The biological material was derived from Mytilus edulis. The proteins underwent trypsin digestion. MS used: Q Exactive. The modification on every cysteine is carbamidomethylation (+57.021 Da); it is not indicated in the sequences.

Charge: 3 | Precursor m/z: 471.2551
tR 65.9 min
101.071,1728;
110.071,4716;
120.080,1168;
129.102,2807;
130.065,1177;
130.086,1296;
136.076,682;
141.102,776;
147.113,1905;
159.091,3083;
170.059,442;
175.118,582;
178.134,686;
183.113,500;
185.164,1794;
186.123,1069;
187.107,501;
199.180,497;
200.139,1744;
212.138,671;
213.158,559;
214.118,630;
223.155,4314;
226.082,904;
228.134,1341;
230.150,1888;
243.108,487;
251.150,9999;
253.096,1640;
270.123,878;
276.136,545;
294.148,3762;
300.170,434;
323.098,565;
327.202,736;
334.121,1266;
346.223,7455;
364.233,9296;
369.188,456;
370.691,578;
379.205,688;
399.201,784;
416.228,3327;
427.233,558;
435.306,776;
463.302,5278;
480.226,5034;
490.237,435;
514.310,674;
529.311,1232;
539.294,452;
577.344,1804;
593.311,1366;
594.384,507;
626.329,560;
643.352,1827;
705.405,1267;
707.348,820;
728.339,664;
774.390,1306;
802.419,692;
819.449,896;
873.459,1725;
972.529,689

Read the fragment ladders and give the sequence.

The precursor is at m/z 471.2551, its charge is 3+, and its neutral mass is 1410.743 Da.

y series, read from the C-terminus, starting from water plus a proton (19.018):
y1 147.113: +128.095 = K
y2 294.148: +147.035 = M(+15.99)
y3 480.226: +186.078 = W
y4 593.311: +113.085 = L/I
y5 707.348: +114.037 = N
Delta (MH+ - last y): 704.40 = a stretch of undetermined residues

The b series goes from the N-terminus, and its starting value is a proton (1.007):
b2 251.150: +250.143 = possibly H + L/I (order not shown)
b3 364.233: +113.083 = L/I
b4 463.302: +99.069 = V
b5 577.344: +114.042 = N
b6 705.405: +128.061 = Q
b7 819.449: +114.044 = N

That gives [250.143]LVNQNLWM[Oxidation]K; these steps do not settle the rest. Each L may be isoleucine.

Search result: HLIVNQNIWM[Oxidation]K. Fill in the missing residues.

HL weighs 250.143, for the gap of 250.143.
Peptide mass: 1410.744 Da (calculated).

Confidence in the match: firm
Fragment annotation:
- 147.113: y1
- 294.148: y2
- 480.226: y3
- 593.311: y4
- 707.348: y5
- 251.150: b2
- 364.233: b3
- 463.302: b4
- 577.344: b5
- 705.405: b6
- 819.449: b7
- 129.102: y1-H2O
- 130.086: y1-NH3
- 230.150: y2-CH4SO
- 276.136: y2-H2O
- 416.228: y3-CH4SO
- 529.311: y4-CH4SO
- 643.352: y5-CH4SO
- 346.223: b3-H2O
- 802.419: b7-NH3
- 223.155: a2
- 435.306: a4
- 185.164: int. IV-CO
- 186.123: int. VN-CO
- 200.139: int. NI-CO
- 213.158: int. IV
- 214.118: int. VN
- 228.134: int. NI
- 243.108: int. NQ
- 300.170: int. IW
- 327.202: int. IVN
- 334.121: int. WM[Oxidation]
- 101.071: imm. Q
- 110.071: imm. H
- 159.091: imm. W